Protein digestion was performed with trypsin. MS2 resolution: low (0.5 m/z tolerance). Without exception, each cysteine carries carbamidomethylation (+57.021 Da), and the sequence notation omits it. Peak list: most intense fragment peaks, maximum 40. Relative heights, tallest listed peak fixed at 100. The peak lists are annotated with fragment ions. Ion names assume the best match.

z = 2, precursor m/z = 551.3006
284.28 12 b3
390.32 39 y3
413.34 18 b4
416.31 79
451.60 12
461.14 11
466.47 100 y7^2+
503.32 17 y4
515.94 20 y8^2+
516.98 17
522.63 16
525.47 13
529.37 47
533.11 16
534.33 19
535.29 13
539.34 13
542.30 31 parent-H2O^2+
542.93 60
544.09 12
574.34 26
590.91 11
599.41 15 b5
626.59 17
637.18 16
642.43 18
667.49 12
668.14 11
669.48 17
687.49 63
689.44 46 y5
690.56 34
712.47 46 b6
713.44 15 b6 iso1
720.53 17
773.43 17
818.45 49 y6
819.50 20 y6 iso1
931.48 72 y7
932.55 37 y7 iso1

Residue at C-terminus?
K = lysine.

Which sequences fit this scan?
AVIEWLNEK (firm, 99%)

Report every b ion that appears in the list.
b3, b4, b5 and b6.